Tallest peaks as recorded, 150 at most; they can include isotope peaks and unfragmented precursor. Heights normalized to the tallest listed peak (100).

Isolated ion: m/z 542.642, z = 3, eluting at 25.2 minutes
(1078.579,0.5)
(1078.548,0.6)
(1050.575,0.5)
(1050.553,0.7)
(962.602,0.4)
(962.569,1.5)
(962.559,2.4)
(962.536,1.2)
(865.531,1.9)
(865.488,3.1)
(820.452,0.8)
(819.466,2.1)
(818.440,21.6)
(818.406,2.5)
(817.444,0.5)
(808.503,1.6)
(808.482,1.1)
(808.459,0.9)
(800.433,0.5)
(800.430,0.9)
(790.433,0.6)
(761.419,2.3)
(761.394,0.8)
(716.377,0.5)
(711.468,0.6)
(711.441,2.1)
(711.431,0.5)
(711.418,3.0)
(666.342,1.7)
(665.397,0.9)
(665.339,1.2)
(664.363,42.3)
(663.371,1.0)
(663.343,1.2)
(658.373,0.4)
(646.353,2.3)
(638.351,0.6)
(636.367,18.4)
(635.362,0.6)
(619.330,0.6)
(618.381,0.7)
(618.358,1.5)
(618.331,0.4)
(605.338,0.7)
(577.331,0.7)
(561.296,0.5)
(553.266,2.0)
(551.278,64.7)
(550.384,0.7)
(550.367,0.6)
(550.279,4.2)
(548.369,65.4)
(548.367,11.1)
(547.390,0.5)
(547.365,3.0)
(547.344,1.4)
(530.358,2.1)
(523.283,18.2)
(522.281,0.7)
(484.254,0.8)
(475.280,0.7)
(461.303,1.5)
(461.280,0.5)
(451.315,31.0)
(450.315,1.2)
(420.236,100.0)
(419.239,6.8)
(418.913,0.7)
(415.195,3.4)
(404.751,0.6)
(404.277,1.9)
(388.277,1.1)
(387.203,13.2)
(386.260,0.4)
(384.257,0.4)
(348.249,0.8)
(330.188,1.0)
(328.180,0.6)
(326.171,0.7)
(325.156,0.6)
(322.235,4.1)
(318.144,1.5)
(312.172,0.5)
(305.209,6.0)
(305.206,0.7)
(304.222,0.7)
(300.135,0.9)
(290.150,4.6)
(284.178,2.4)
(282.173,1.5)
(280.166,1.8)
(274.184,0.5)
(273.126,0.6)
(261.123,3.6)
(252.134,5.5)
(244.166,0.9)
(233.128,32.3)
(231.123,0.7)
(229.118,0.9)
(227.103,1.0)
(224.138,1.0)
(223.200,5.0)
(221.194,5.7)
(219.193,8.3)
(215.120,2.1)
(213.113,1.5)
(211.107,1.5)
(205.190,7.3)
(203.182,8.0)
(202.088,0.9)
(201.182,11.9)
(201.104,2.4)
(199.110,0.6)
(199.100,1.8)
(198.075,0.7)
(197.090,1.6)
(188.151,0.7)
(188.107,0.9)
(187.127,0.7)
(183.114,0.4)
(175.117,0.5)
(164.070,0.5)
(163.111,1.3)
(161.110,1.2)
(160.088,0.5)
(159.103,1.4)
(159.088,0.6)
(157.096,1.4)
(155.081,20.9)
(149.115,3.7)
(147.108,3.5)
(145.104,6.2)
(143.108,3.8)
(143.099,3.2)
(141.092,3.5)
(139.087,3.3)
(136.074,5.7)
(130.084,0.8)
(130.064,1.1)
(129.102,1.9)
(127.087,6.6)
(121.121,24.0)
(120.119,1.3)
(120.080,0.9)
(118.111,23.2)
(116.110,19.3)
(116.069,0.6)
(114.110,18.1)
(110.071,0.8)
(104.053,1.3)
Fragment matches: immonium M = 104.053; tag reporter = 114.110; tag reporter = 116.110; tag reporter = 118.111; tag reporter = 120.119; tag reporter = 121.121; int. PG-CO = 127.087; immonium Y = 136.074; int. PG = 155.081; int. PY-CO = 233.128; int. PGP = 252.134; int. PY = 261.123; tag ion = 305.209; int. GPY = 318.144; y4(2+) = 404.751; int. PGPY = 415.195; b1 = 420.236; y1 = 451.315; a2 = 523.283; y2-H2O = 530.358; y2 = 548.369; b2 = 551.278; a3 = 636.367; b3-H2O = 646.353; b3 = 664.363; y3 = 711.441; b4 = 761.419; b5-H2O = 800.430; y4 = 808.482; b5 = 818.440; y6 = 962.559; a7 = 1050.553; b7 = 1078.548
Candidate sequences:
1. (+304.21)-DMLPGPYPK(+304.21) - confident, 99%
Explained intensity: 71%; Backbone bonds with an ion: 8 of 8; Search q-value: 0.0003; Taxon: Felis catus

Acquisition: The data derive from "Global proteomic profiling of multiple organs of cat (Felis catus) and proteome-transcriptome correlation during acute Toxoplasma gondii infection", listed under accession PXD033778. Origin (species): Felis catus. The sample: time: 7 days post-infection. The peptides come from proteins digested with trypsin. For these measurements the instrument was TripleTOF 5600.